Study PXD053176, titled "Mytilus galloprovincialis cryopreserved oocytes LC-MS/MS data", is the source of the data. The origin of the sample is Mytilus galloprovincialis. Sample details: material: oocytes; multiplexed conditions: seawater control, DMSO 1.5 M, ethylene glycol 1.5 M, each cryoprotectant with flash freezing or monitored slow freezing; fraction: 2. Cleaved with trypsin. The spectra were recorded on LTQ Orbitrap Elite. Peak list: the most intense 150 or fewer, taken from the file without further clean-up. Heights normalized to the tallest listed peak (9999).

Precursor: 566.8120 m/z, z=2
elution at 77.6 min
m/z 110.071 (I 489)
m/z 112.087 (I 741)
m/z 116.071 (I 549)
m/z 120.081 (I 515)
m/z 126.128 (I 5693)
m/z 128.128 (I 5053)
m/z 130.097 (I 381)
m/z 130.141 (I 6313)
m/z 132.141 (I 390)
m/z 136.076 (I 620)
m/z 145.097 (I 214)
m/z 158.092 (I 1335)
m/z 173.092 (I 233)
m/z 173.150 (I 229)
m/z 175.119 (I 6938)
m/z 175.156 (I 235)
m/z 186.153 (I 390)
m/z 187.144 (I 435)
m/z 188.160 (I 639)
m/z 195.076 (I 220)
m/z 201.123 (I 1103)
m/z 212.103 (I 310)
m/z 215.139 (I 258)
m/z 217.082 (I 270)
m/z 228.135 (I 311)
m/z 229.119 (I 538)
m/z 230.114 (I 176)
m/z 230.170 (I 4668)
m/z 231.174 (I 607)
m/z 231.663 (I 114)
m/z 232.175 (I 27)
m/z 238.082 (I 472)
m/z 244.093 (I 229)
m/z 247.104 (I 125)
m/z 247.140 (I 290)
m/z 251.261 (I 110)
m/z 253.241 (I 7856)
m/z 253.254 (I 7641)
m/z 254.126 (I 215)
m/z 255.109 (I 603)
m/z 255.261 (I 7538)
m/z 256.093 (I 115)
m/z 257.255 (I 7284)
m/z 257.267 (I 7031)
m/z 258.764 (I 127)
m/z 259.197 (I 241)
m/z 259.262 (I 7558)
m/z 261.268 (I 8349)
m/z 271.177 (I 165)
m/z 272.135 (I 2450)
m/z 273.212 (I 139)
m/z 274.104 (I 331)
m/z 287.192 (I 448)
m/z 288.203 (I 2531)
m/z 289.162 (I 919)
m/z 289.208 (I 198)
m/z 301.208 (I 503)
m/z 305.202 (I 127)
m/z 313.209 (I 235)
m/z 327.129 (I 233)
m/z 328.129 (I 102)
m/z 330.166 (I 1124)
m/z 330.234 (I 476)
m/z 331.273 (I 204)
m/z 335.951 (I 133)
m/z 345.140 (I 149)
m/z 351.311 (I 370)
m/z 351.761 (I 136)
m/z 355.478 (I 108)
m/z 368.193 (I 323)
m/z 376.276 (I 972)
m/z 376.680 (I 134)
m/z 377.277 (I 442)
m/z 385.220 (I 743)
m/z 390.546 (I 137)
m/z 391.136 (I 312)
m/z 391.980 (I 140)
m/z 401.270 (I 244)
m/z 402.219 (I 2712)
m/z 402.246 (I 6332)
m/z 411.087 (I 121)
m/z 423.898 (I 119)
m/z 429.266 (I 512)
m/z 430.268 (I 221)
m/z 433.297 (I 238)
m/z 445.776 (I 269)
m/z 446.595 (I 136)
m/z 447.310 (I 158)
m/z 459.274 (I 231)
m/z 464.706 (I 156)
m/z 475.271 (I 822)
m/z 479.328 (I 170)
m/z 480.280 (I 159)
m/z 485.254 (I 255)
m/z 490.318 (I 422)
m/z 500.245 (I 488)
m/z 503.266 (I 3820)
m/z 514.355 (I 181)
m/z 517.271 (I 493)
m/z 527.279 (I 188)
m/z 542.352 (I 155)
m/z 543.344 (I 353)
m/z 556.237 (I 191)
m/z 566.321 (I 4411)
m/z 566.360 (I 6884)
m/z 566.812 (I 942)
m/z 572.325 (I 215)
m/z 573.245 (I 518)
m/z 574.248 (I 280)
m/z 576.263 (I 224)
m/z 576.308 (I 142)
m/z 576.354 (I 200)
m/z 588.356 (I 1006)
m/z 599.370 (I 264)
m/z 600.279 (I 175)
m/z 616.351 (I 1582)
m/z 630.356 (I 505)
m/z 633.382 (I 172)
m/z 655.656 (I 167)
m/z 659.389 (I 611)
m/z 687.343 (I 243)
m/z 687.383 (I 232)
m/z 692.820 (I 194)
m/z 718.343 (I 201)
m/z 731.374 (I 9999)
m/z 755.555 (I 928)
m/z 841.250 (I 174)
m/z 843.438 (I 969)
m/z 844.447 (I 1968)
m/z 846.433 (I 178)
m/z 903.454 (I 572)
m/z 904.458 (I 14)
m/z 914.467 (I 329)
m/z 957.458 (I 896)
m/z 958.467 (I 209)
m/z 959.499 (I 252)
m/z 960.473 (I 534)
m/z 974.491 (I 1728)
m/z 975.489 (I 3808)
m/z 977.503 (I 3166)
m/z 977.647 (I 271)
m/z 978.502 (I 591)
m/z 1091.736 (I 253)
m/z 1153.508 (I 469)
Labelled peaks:
  112.087 imm R-NH3
  126.128 reporter
  128.128 reporter
  130.141 reporter
  158.092 y1-NH3
  175.119 y1
  230.170 intact tag
  231.174 intact tag 13C
  232.175 intact tag 13C2
  259.197 a1
  272.135 y2-NH3
  287.192 b1
  289.162 y2
  330.166 internal-DTL
  385.220 y3-NH3
  402.219 b2
  402.246 y3
  475.271 a3
  485.254 b3-H2O
  500.245 y4-NH3
  503.266 b3
  517.271 y4
  566.812 p++
  588.356 a4
  616.351 b4
  630.356 y5
  731.374 b5
  846.433 y7
Potential peptides:
* [TMT6plex]-GDTLDINR (high, 99%)
Explained intensity: 38%
Bonds covered: 7 of 7
Organism: Mytilus galloprovincialis
Measured neutral mass: 1131.609 Da